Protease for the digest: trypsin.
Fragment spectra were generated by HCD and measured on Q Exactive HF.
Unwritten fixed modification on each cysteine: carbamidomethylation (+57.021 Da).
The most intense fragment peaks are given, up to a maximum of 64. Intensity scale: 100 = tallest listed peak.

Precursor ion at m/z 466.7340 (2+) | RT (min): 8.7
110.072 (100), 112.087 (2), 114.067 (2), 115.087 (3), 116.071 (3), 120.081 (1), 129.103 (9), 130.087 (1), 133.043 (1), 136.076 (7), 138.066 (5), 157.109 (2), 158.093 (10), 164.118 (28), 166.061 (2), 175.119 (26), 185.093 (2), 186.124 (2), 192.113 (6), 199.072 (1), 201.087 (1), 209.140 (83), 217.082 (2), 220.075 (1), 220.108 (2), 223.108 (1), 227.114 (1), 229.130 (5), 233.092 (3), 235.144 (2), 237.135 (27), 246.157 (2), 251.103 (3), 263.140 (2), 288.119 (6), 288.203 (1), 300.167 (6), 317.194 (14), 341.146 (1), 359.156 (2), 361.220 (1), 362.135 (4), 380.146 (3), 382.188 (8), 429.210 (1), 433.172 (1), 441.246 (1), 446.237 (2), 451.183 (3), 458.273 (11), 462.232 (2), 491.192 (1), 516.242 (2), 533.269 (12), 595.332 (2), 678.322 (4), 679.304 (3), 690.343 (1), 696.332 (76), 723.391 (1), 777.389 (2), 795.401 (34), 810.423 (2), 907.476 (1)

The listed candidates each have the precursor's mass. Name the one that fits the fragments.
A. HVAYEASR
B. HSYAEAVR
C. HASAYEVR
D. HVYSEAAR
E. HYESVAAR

D
b and y ions that find a matching peak: 5 for A, 2 for B, 2 for C, 8 for D and 4 for E.

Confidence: 0.99
Peak identities: Imm-H 110.07; Imm-R-17 112.09; Imm-Y 136.08; y1-18 157.11; y1-17 158.09; y1 175.12; SE-18 internal 199.07; EA internal 201.09; a2 209.14; SE internal 217.08; YS-28 internal 223.11; y2-17 229.13; YS-18 internal 233.09; VY-28 internal 235.14; b2 237.14; y2 246.16; YS internal 251.10; VY internal 263.14; SEA internal 288.12; y3-17 300.17; y3 317.19; SEAA internal 359.16; YSE-18 internal 362.14; YSE internal 380.15; b3-18 382.19; y4-17 429.21; y4 446.24; YSEA internal 451.18; y5-17 516.24; y5 533.27; y6-18 678.32; y6-17 679.30; y6 696.33; y7-18 777.39; y7 795.40